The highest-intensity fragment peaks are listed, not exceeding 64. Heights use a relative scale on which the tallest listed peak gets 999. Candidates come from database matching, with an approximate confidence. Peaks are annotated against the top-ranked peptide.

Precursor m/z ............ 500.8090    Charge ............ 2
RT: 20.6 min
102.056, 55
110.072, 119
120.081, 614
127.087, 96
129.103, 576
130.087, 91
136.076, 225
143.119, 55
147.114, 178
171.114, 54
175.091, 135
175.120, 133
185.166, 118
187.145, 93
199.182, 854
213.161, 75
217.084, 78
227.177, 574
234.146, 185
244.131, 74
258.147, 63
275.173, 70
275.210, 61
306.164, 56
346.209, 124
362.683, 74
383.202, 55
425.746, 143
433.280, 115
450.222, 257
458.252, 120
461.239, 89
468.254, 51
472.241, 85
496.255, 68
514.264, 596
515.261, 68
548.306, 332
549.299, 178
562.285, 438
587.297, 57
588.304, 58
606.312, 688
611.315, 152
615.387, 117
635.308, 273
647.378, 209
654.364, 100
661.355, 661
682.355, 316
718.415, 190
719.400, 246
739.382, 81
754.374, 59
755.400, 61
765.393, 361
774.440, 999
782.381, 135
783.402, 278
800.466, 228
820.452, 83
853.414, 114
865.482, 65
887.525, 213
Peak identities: 774.440 is y7 | 199.182 is a2 | 661.355 is y6 | 129.103 is y1-H2O | 227.177 is b2 | 562.285 is y5 | 887.525 is y8 | 147.114 is y1 | 346.209 is y3 | 130.087 is y1-NH3 | 461.239 is y4 | 275.173 is y2 | 258.147 is y2-NH3
Plausible peptides:
1. ILIVTDAQK, probability 0.99
PTMs: none
Mass error: +7.0 ppm
Explained intensity: 37%
Protein: Threonine--tRNA ligase (thrS, A0A4P6HMY1)
Precursor neutral mass: 999.603 Da
Stretches of unproven order: none
Further peaks fit a co-eluting peptide: ERIDPATLGVSESK, 3+, precursor 501.27. Ions: 234.146 is y2 | 450.222 is y4 | 514.264 is b4 | 606.312 is y6 | 611.315 is b5 | 682.355 is b6 | 719.400 is y7 | 783.402 is b7

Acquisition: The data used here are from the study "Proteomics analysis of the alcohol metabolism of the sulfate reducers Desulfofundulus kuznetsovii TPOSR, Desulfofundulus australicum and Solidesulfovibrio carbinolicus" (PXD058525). Recorded for this sample: material: cells; genotype: wild type; treatment: electron donor: methanol; dose: 20 mM; medium: sulfate basal medium with cobalt and vitamin B12; time: mid-exponential phase. Proteolysis was carried out with trypsin. The fragmentation method was HCD, and the measurements were made on Orbitrap Exploris 480.